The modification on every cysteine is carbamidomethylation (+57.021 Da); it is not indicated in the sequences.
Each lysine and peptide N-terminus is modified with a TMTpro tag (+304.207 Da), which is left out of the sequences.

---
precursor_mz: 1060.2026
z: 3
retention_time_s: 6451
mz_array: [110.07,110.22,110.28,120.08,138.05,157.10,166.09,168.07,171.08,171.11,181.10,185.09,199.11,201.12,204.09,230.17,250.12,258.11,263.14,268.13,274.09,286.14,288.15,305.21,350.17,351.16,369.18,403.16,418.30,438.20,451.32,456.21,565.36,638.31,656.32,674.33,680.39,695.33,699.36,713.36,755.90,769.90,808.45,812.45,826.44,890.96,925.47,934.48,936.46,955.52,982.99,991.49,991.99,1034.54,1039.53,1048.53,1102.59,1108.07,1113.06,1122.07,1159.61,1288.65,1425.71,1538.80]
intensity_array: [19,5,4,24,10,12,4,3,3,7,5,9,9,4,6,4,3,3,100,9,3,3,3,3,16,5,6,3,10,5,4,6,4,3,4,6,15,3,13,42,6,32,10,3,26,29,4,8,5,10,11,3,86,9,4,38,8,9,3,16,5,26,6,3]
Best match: LFDQFFGEHLLESDLFPTSTSLSPF
Match confidence: near certain
PTMs: only the fixed ones; Molecular formula: C144[13C]7H217N29[15N]2O44; Calculated monoisotopic mass: 3177.5871 Da; Share of listed intensity explained: 83%; Source protein: Alpha-crystallin B chain (CRYAB, P02511); Residues: 23-47; Taxon: Homo sapiens
Ions assigned: 166.09 [y1]; 263.14 [y2]; 350.17 [y3]; 936.46 [y9]; 418.30 [b1]; 565.36 [b2]; 680.39 [b3]; 808.45 [b4]; 955.52 [b5]; 1102.59 [b6]; 1159.61 [b7]; 1288.65 [b8]; 1425.71 [b9]; 713.36 [b9++]; 1538.80 [b10]; 769.90 [b10++]; 826.44 [b11++]; 890.96 [b12++]; 934.48 [b13++]; 991.99 [b14++]; 1048.53 [b15++]; 1122.07 [b16++]; 925.47 [b13-H2O++]; 982.99 [b14-H2O++]; 1039.53 [b15-H2O++]; 1113.06 [b16-H2O++]; 157.10 [internal SP-CO]; 171.11 [internal PT-CO]; 181.10 [internal PT-H2O]; 185.09 [internal SP]; 199.11 [internal PT]; 201.12 [internal SL]; 268.13 [internal PTS-H2O]; 286.14 [internal PTS]; 288.15 [internal SLS]; 110.07 [imm H]; 120.08 [imm F]; 305.21 [tag ion]

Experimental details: Biological source: Homo sapiens. Proteins were proteolysed with trypsin. Fragmentation was carried out by HCD, with Orbitrap Exploris 480 as the instrument.